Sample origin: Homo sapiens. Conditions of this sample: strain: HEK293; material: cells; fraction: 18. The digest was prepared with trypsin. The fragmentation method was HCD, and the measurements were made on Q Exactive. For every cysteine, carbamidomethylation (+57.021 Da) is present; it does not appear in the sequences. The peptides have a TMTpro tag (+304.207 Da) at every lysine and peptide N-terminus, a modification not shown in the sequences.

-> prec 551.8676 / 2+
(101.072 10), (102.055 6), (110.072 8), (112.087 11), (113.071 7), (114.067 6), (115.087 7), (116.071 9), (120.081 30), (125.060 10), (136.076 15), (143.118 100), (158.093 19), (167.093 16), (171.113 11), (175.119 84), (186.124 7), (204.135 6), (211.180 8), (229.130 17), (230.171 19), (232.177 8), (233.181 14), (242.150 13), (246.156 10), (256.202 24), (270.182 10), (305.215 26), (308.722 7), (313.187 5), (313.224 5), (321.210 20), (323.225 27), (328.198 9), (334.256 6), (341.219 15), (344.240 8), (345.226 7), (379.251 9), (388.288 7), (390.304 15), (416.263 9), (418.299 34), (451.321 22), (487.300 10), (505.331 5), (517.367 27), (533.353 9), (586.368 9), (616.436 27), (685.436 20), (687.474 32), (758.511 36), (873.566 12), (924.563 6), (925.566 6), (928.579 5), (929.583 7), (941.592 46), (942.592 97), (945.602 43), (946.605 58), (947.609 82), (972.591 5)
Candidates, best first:
1) IVVAAVAR | very high, 99%
Mods: only the fixed ones | Elemental formula: C44[13C]7H92N12[15N]2O12 | Calculated mass: 1101.7195 Da | Precursor mass error: +1.1 ppm | Bonds covered: 7 of 7 | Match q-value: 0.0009 | Protein match: tRNA (guanine(27)-N(2))-dimethyltransferase (TRMT1L, Q7Z2T5) | Organism: Homo sapiens
Peak annotations:
175.119 y1
246.156 y2
345.226 y3
416.263 y4
487.300 y5
586.368 y6
685.436 y7
418.299 b1
517.367 b2
616.436 b3
687.474 b4
758.511 b5
158.093 y1-NH3
229.130 y2-NH3
328.198 y3-NH3
390.304 a1
242.150 VAA internal
270.182 VVA internal
313.187 AAVA internal
341.219 VVAA internal
112.087 imm(R-NH3)
305.215 tag ion